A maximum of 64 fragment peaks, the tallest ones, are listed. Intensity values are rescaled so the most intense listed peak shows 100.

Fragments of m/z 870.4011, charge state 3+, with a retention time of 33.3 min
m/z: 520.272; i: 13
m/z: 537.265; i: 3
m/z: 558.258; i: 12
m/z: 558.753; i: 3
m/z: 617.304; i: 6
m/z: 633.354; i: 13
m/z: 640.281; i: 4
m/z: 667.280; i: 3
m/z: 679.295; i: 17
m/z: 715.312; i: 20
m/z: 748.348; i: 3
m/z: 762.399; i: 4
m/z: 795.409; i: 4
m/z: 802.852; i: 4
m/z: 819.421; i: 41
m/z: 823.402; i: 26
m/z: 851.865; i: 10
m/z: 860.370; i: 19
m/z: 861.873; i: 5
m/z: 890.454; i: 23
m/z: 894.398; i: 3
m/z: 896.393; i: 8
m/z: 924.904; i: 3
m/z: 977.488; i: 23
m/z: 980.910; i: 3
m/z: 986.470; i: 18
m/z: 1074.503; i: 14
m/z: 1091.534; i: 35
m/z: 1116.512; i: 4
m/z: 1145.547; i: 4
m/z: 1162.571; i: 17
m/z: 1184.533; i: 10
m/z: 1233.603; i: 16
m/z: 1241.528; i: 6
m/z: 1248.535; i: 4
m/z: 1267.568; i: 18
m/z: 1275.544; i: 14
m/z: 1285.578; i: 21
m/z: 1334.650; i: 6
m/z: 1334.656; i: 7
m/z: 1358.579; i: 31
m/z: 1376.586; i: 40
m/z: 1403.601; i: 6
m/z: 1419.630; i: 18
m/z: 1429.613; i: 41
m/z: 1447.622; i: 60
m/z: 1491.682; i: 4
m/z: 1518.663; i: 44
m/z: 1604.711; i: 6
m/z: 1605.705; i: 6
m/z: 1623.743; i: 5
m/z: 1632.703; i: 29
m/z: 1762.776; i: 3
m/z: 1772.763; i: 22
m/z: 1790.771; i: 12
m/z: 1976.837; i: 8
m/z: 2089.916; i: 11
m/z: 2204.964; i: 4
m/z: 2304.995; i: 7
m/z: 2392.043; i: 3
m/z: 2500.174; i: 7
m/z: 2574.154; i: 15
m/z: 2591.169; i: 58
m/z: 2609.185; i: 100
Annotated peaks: y5 (520.272), y6 +I (633.354), y7 +E (762.399), y8 +G (819.421), y9 +A (890.454), y10 +S (977.488), y11 +N (1091.534), y12 +A (1162.571), y13 +A (1233.603), y13^2+ (617.304), y14 +T (1334.656), b7 (823.402), b8 +Y (986.470), b9^2+ +E (558.258), b10 +C(+57.02) (1275.544), b11 +T (1376.586), b12 +A (1447.622), b13 +A (1518.663), b14 +N (1632.703), b15^2+ +S (860.370), b16 +A (1790.771), b18 +GE (1976.837), b19 +I (2089.916), b21 +NT (2304.995), b22 +S (2392.043), y11-NH3 (1074.503), y11-H2O^2+ (537.265), y12-NH3 (1145.547), y16-H2O (1605.705), b11-H2O (1358.579), b12-H2O (1429.613), b12-H2O^2+ (715.312), b15-NH3^2+ (851.865), b16-H2O (1772.763), a7 (795.409), a12 (1419.630), a14 (1604.711), a16 (1762.776), p (2609.185)
Peptide candidates:
  THRDEAIYEC(+57.02)TAANSAGEINTSAK - 0.99
Formula: C106H169N33O42S | Precursor mass error: -0.3 ppm | Matched intensity: 78% | Observed mass: 2608.181 Da | Residues whose order the peaks leave open: T1-I7, N20-T21, A23-K24

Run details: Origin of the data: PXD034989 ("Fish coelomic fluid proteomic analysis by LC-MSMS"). Proteins were digested with trypsin. Acquisition was done on timsTOF Pro.